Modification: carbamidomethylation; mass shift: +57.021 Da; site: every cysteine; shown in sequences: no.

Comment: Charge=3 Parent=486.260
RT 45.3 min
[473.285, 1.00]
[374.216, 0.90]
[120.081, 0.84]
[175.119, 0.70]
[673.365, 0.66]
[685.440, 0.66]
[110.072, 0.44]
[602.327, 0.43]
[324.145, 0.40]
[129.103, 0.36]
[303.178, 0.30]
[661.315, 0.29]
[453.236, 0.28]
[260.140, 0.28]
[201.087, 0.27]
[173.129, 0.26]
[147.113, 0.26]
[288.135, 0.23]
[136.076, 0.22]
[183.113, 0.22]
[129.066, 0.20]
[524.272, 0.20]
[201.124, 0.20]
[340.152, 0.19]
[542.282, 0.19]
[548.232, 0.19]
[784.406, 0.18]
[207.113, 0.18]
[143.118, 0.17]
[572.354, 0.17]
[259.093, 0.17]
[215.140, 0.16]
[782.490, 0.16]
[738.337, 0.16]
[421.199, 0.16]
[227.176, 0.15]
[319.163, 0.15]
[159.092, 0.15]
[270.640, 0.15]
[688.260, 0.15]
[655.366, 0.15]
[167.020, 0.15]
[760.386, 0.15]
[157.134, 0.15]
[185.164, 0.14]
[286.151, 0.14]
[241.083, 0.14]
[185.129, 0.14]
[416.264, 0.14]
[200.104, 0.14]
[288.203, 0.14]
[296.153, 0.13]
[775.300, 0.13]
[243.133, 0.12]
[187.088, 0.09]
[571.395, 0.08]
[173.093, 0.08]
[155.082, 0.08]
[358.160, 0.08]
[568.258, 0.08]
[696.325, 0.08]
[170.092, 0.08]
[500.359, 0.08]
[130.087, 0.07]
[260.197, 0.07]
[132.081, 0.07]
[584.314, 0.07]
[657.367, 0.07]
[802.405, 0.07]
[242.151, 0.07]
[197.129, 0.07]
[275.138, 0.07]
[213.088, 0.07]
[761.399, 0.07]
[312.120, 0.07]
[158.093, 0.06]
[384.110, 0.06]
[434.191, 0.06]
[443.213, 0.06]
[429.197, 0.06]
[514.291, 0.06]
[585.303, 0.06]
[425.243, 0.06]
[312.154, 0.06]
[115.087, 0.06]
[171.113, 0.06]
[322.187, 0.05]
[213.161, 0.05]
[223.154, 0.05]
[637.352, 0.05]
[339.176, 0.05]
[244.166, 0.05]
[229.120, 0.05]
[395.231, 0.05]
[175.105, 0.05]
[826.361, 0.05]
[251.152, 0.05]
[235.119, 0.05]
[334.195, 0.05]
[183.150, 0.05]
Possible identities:
#1 EEVLALQ(+0.98)AEVAQR: 0.98
Modified residues: deamidation on Q7 | Formula: C62H105N17O23 | Calculated mass: 1455.7569 Da | From protein: Adenylyltransferase and sulfurtransferase MOCS3 (MOCS3, O95396) | Species: Homo sapiens | Stretches of unproven order: L4-A5
Fragment annotation:
* 175.119 = y1
* 303.178 = y2
* 374.216 = y3
* 473.285 = y4
* 602.327 = y5
* 673.365 = y6
* 802.405 = y7
* 259.093 = b2
* 358.160 = b3
* 542.282 = b5
* 655.366 = b6
* 784.406 = b7
* 158.093 = y1-NH3
* 286.151 = y2-NH3
* 584.314 = y5-H2O
* 585.303 = y5-NH3
* 241.083 = b2-H2O
* 340.152 = b3-H2O
* 453.236 = b4-H2O
* 524.272 = b5-H2O
* 637.352 = b6-H2O
* 514.291 = a5
* 429.197 = Q(+0.98)AEV internal
* 443.213 = LQ(+0.98)AE internal

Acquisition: Organism of origin: Homo sapiens. Proteolysis was carried out with trypsin. Fragmentation mode: HCD.